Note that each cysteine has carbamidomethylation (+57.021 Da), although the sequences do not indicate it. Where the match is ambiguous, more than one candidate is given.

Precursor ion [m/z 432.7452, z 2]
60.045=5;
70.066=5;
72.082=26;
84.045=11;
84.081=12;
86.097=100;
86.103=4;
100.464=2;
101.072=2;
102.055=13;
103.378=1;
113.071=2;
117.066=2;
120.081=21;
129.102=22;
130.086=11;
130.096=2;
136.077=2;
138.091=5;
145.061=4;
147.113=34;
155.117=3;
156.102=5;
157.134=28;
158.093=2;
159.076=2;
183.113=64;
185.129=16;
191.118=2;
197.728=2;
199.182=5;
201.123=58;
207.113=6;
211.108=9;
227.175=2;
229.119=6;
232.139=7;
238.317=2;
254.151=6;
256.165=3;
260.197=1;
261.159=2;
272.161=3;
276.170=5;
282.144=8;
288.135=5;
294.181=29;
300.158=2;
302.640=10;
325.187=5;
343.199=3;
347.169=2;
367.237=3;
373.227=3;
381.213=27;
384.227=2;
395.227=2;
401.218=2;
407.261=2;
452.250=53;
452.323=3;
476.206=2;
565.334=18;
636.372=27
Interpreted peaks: 60.045 is immonium S | 72.082 is immonium V | 84.045 is immonium E-H2O | 84.081 is immonium K-NH3 | 86.097 is immonium L/I | 102.055 is a1 | 120.081 is immonium F | 129.102 is y1-H2O | 130.086 is y1-NH3 | 147.113 is y1 | 157.134 is internal AL-CO | 159.076 is internal AS | 185.129 is internal AL | 201.123 is a2 | 211.108 is b2-H2O | 229.119 is b2 | 256.165 is internal ALA | 272.161 is a3 | 276.170 is y2-H2O | 282.144 is b3-H2O | 294.181 is y2 | 300.158 is b3 | 343.199 is internal ALAS | 381.213 is y3 | 395.227 is b4-H2O | 452.250 is y4 | 565.334 is y5 | 636.372 is y6
Plausible peptides:
- EVALASFK	0.99
Modified residues: none
Chemical formula: C40H65N9O12
Protein match: Malate dehydrogenase, cytoplasmic (EmuJ_000417100, A0A068Y451)
Observed mass: 863.476 Da
Order taken from the database: E1-V2

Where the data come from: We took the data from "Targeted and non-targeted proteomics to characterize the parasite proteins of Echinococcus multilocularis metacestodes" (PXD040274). The specimen is from Echinococcus multilocularis. The sample: material: metacestode vesicle tissue; method: nanoLC C18, Q Exactive, data-dependent label-free. Enzymatic digestion was performed using trypsin. The experiment used HCD for fragmentation.